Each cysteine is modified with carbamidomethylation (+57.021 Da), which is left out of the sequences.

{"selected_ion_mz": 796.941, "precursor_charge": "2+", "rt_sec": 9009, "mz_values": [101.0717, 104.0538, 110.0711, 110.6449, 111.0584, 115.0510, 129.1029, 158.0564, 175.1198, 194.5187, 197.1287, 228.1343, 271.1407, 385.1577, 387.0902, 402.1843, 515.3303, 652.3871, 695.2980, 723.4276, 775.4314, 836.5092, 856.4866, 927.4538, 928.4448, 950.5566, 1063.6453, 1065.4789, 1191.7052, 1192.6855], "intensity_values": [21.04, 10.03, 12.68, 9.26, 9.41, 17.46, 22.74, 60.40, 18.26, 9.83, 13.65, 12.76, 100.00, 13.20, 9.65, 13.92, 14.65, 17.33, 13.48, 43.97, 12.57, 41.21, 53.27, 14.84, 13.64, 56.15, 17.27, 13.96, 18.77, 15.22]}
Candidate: (carb)-NLMQLNLAHNILR
ID confidence: 0.85
Molecular formula: C68H117N23O19S
Calculated mass: 1591.8617 Da
Matched intensity: 67%
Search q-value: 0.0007
Protein: Prolargin (PRELP, P51888)
Position in protein: 222-234
Explained peaks:
- 101.0717: Imm-Q
- 104.0538: Imm-M
- 110.0711: Imm-H
- 158.0564: b1
- 175.1198: y1
- 228.1343: internal LN
- 271.1407: b2
- 385.1577: b3-NH3
- 402.1843: b3
- 515.3303: y4
- 652.3871: y5
- 723.4276: y6
- 836.5092: y7
- 950.5566: y8
- 1063.6453: y9
- 1191.7052: y10

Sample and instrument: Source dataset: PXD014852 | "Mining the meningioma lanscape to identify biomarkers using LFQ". The sample originates from Homo sapiens. Label-free global proteomics of surgically resected meningioma tissue and non-tumor controls (dura and arachnoid mater) from individual patients, analysed by WHO grade and radiological parameters to find prognostic markers. This deposit contains a single run from a meningioma tissue sample. The sample: material: brain tumor tissue; clinical group: meningioma. The digest was prepared with trypsin. Spectra were recorded on Q Exactive using HCD fragmentation.